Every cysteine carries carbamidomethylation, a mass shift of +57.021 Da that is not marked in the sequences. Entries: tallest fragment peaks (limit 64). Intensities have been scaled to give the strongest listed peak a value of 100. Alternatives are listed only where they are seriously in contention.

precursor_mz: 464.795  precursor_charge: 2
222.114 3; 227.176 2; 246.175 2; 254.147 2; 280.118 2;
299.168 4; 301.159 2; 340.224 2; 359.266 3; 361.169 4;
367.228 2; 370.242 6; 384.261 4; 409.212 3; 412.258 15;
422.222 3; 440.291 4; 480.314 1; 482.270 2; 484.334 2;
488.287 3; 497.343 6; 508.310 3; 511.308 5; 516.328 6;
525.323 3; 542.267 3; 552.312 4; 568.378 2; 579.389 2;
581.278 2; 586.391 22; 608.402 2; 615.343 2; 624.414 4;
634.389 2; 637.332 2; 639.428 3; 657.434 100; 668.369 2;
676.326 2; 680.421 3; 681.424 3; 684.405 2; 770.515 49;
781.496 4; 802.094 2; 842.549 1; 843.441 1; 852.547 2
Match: SAIANLLVK - confident
Modified residues: none
Monoisotopic mass: 927.5753 Da
Explained intensity: 63%
Backbone bonds with an ion: 4 of 8
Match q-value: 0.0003
Protein's organism: Flavobacterium johnsoniae
Residues the ladder does not order: S1-A2, N5-L6, L7-K9
What each peak is: [(227.176, "LL internal"), (254.147, "b3-H2O"), (359.266, "y3"), (412.258, "IANL internal"), (552.312, "b6-H2O"), (586.391, "y5"), (657.434, "y6"), (770.515, "y7")]

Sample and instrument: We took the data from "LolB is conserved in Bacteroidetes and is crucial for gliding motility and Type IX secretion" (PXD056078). Material from Flavobacterium johnsoniae was analysed. The proteins underwent trypsin digestion. Mass spectrometer used: timsTOF Pro.